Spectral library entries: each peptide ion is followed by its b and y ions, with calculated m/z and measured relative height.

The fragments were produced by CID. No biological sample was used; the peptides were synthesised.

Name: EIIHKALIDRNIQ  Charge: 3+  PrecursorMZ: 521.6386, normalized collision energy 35
```
147.076 | 38 "y1"
243.134 | 94 "b2"
247.142 | 1 "b4 2+"
260.160 | 51 "y2"
265.656 | 2 "y4 2+"
311.190 | 10 "b5 2+"
323.169 | 4 "y5 2+"
346.708 | 6 "b6 2+"
356.218 | 18 "b3"
374.203 | 14 "y3"
379.711 | 132 "y6 2+"
403.250 | 366 "b7 2+"
459.792 | 49 "b8 2+"
471.772 | 30 "y8 2+"
493.277 | 31 "b4"
530.305 | 174 "y4"
535.819 | 592 "y9 2+"
604.349 | 680 "y10 2+"
621.372 | 26 "b5"
645.331 | 999 "y5"
652.378 | 159 "b11 2+"
660.891 | 886 "y11 2+"
692.409 | 30 "b6"
708.920 | 567 "b12 2+"
717.433 | 39 "y12 2+"
758.416 | 624 "y6"
805.493 | 28 "b7"
871.500 | 91 "y7"
918.577 | 4 "b8"
942.537 | 53 "y8"
1033.604 | 2 "b9"
1070.632 | 11 "y9"
```

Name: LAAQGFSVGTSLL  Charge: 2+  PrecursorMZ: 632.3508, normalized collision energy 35
```
185.128 | 7 "b2"
245.186 | 27 "y2"
256.166 | 23 "b3"
332.218 | 54 "y3"
384.224 | 57 "b4"
433.266 | 21 "y4"
441.246 | 21 "b5"
490.287 | 225 "y5"
588.314 | 941 "b6"
589.356 | 396 "y6"
675.346 | 95 "b7"
676.388 | 999 "y7"
774.414 | 279 "b8"
823.456 | 37 "y8"
831.436 | 30 "b9"
880.477 | 100 "y9"
932.484 | 136 "b10"
1008.536 | 67 "y10"
1019.516 | 99 "b11"
1079.573 | 1 "y11"
1132.600 | 74 "b12"
1150.610 | 3 "y12"
```

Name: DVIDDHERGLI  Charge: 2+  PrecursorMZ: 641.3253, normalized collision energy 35
```
215.103 | 89 "b2"
245.186 | 3 "y2"
294.179 | 1 "y5 2+"
302.207 | 3 "y3"
328.187 | 41 "b3"
348.153 | 1 "b6 2+"
362.709 | 50 "y6 2+"
412.675 | 46 "b7 2+"
420.222 | 114 "y7 2+"
443.214 | 28 "b4"
458.309 | 129 "y4"
477.736 | 190 "y8 2+"
490.725 | 94 "b8 2+"
519.236 | 539 "b9 2+"
534.278 | 782 "y9 2+"
558.241 | 33 "b5"
575.778 | 999 "b10 2+"
583.812 | 373 "y10 2+"
587.351 | 165 "y5"
695.299 | 83 "b6"
724.410 | 242 "y6"
824.342 | 95 "b7"
839.437 | 200 "y7"
954.464 | 392 "y8"
980.443 | 20 "b8"
1037.465 | 36 "b9"
1067.548 | 126 "y9"
1150.549 | 20 "b10"
```

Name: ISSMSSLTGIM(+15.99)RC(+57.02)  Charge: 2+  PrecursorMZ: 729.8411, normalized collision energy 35
```
288.155 | 58 "b3"
335.150 | 146 "y2"
377.173 | 24 "y6 2+"
419.196 | 60 "b4"
433.715 | 29 "y7 2+"
477.231 | 14 "y8 2+"
482.185 | 288 "y3"
506.228 | 44 "b5"
586.267 | 121 "y10 2+"
593.260 | 107 "b6"
595.269 | 146 "y4"
629.783 | 539 "y11 2+"
640.820 | 527 "b12 2+"
652.291 | 999 "y5"
673.299 | 301 "y12 2+"
706.344 | 221 "b7"
753.338 | 559 "y6"
807.392 | 89 "b8"
864.413 | 43 "b9"
866.422 | 162 "y7"
953.454 | 291 "y8"
977.497 | 116 "b10"
1040.486 | 457 "y9"
1124.533 | 80 "b11"
1171.527 | 66 "y10"
1258.559 | 64 "y11"
1280.634 | 77 "b12"
1345.591 | 16 "y12"
```

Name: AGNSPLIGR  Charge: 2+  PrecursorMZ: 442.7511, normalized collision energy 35
```
129.066 | 79 "b2"
175.119 | 332 "y1"
232.140 | 333 "y2"
243.109 | 172 "b3"
278.184 | 51 "y5 2+"
321.700 | 40 "y6 2+"
330.141 | 387 "b4"
345.224 | 165 "y3"
378.722 | 247 "y7 2+"
407.233 | 37 "y8 2+"
427.194 | 138 "b5"
458.309 | 183 "y4"
540.278 | 275 "b6"
555.361 | 999 "y5"
642.393 | 225 "y6"
653.362 | 125 "b7"
710.383 | 87 "b8"
756.436 | 36 "y7"
813.458 | 8 "y8"
```

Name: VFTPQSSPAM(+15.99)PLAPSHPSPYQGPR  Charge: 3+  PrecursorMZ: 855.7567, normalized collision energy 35
```
247.144 | 11 "b2"
272.172 | 1 "y2"
329.193 | 4 "y3"
348.192 | 52 "b3"
359.188 | 4 "y6 2+"
402.704 | 5 "y7 2+"
445.245 | 4 "b4"
451.230 | 16 "y8 2+"
457.252 | 7 "y4"
519.759 | 28 "y9 2+"
563.275 | 8 "y10 2+"
573.303 | 22 "b5"
611.802 | 298 "y11 2+"
620.315 | 13 "y5"
647.320 | 46 "y12 2+"
660.335 | 39 "b6"
703.862 | 13 "y13 2+"
717.368 | 31 "y6"
747.367 | 127 "b7"
752.389 | 376 "y14 2+"
804.400 | 26 "y7"
825.906 | 42 "y15 2+"
832.909 | 28 "b16 2+"
844.420 | 46 "b8"
881.435 | 8 "b17 2+"
901.453 | 158 "y8"
909.951 | 521 "y17 2+"
915.457 | 7 "b9"
924.951 | 10 "b18 2+"
953.467 | 367 "y18 2+"
973.477 | 5 "b19 2+"
996.983 | 571 "y19 2+"
1038.512 | 9 "y9"
1055.009 | 6 "b20 2+"
1061.013 | 141 "y20 2+"
1062.492 | 53 "b10"
1109.539 | 999 "y21 2+"
1125.544 | 6 "y10"
1147.549 | 14 "b22 2+"
1159.545 | 4 "b11"
1160.063 | 183 "y22 2+"
1222.596 | 70 "y11"
1233.597 | 14 "y23 2+"
1272.629 | 17 "b12"
1293.633 | 25 "y12"
1343.666 | 45 "b13"
1406.718 | 1 "y13"
1440.719 | 2 "b14"
1503.770 | 7 "y14"
1650.806 | 2 "y15"
1761.863 | 1 "b17"
```

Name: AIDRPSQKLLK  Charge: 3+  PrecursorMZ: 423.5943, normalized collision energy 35
```
130.602 | 19 "y2 2+"
147.113 | 29 "y1"
185.128 | 197 "b2"
187.144 | 3 "y3 2+"
228.632 | 8 "b4 2+"
251.192 | 7 "y4 2+"
260.197 | 23 "y2"
277.158 | 6 "b5 2+"
300.155 | 62 "b3"
315.221 | 4 "y5 2+"
320.674 | 12 "b6 2+"
358.737 | 4 "y6 2+"
373.281 | 54 "y3"
384.704 | 11 "b7 2+"
407.263 | 27 "y7 2+"
448.751 | 10 "b8 2+"
456.257 | 59 "b4"
501.376 | 45 "y4"
505.293 | 48 "b9 2+"
542.827 | 999 "y9 2+"
553.309 | 10 "b5"
561.835 | 116 "b10 2+"
599.369 | 381 "y10 2+"
629.434 | 9 "y5"
640.341 | 8 "b6"
716.466 | 7 "y6"
768.400 | 23 "b7"
813.519 | 23 "y7"
896.495 | 6 "b8"
1009.579 | 1 "b9"
```

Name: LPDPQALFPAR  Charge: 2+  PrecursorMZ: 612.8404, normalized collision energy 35
```
175.119 | 23 "y1"
211.144 | 21 "b2"
246.156 | 11 "y2"
302.184 | 1 "y5 2+"
326.171 | 150 "b3"
337.703 | 9 "y6 2+"
343.209 | 216 "y3"
401.732 | 9 "y7 2+"
423.224 | 19 "b4"
450.259 | 543 "y8 2+"
490.277 | 335 "y4"
507.772 | 104 "y9 2+"
551.282 | 109 "b5"
556.298 | 551 "y10 2+"
603.361 | 999 "y5"
622.320 | 88 "b6"
674.398 | 210 "y6"
735.404 | 175 "b7"
802.457 | 82 "y7"
882.472 | 113 "b8"
899.510 | 613 "y8"
979.525 | 2 "b9"
1014.537 | 185 "y9"
1050.562 | 36 "b10"
1111.589 | 28 "y10"
```

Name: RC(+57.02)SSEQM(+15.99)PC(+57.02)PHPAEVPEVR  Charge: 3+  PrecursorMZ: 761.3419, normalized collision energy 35
```
246.105 | 7 "b4 2+"
274.187 | 372 "y2"
300.179 | 12 "y5 2+"
310.626 | 20 "b5 2+"
317.139 | 29 "b2"
400.219 | 26 "y7 2+"
403.230 | 13 "y3"
404.171 | 22 "b3"
448.173 | 96 "b7 2+"
448.745 | 96 "y8 2+"
491.203 | 95 "b4"
500.283 | 108 "y4"
517.275 | 19 "y9 2+"
565.801 | 80 "y10 2+"
576.715 | 63 "b9 2+"
599.351 | 155 "y5"
620.246 | 128 "b5"
625.242 | 52 "b10 2+"
645.817 | 29 "y11 2+"
693.771 | 648 "b11 2+"
694.343 | 648 "y12 2+"
728.394 | 99 "y6"
742.297 | 83 "b12 2+"
748.304 | 52 "b6"
767.861 | 4 "y13 2+"
777.816 | 12 "b13 2+"
799.431 | 38 "y7"
831.890 | 64 "y14 2+"
842.337 | 170 "b14 2+"
891.871 | 237 "b15 2+"
895.340 | 199 "b7"
896.411 | 999 "y15 2+"
896.484 | 999 "y8"
983.443 | 19 "y17 2+"
992.392 | 24 "b8"
1004.919 | 961 "b17 2+"
1033.542 | 64 "y9"
1063.459 | 59 "y18 2+"
1130.595 | 156 "y10"
1152.423 | 130 "b9"
1290.626 | 16 "y11"
1386.535 | 62 "b11"
1387.679 | 61 "y12"
1662.773 | 3 "y14"
```

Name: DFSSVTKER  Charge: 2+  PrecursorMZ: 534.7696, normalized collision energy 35
```
175.119 | 200 "y1"
263.103 | 176 "b2"
267.156 | 12 "y4 2+"
304.162 | 93 "y2"
316.690 | 38 "y5 2+"
350.135 | 59 "b3"
360.206 | 130 "y6 2+"
383.193 | 5 "b7 2+"
403.722 | 623 "y7 2+"
432.257 | 140 "y3"
437.167 | 25 "b4"
447.714 | 4 "b8 2+"
477.256 | 999 "y8 2+"
536.235 | 1 "b5"
632.373 | 262 "y5"
637.283 | 26 "b6"
719.405 | 331 "y6"
765.378 | 14 "b7"
806.437 | 496 "y7"
894.420 | 188 "b8"
953.505 | 1 "y8"
```